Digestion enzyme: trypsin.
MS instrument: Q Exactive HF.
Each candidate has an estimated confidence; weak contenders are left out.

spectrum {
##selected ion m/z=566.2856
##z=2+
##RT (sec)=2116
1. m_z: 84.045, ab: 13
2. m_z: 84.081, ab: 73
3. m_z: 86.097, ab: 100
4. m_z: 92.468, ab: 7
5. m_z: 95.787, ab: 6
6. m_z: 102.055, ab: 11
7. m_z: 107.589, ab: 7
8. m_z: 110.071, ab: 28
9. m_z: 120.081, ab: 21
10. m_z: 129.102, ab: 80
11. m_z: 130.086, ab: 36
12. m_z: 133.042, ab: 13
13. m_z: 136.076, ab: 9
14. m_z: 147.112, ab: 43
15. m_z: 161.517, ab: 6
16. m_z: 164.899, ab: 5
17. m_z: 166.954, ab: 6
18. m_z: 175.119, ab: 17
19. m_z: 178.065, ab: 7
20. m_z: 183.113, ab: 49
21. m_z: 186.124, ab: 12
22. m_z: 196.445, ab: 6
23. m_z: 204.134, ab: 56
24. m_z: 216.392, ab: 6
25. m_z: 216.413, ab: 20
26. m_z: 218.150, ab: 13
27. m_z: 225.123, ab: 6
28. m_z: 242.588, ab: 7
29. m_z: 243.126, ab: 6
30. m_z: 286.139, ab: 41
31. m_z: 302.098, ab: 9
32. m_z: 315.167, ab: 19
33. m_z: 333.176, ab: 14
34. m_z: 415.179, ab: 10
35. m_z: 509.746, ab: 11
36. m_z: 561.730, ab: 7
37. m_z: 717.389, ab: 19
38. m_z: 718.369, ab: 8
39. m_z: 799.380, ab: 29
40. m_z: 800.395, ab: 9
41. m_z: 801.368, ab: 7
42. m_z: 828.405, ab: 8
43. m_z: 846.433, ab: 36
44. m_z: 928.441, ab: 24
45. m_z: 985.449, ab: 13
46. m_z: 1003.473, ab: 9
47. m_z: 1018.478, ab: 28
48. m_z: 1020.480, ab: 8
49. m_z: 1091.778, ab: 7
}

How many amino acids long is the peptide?
It contains 9 residues.

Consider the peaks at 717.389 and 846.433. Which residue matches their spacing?
A residue mass of 129.043, that of glutamate (E), matches the observed gap of 129.044.

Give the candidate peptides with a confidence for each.
LD[Carbamidomethyl]ELRDEGK
Confidence in the match: probable

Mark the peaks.
immonium E-H2O at 84.045; immonium K-NH3 at 84.081; immonium L/I at 86.097; immonium E at 102.055; y1-H2O at 129.102; y1-NH3 at 130.086; y1 at 147.112; y2-H2O at 186.124; y2 at 204.134; b2 at 286.139; D[Carbamidomethyl]E internal at 302.098; y3-H2O at 315.167; y3 at 333.176; b3 at 415.179; y8++ at 509.746; y6 at 717.389; b6 at 799.380; y7-H2O at 828.405; y7 at 846.433; b7 at 928.441; b8 at 985.449; y8 at 1018.478

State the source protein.
Albumin (ALB, P02768), residues 206 to 214.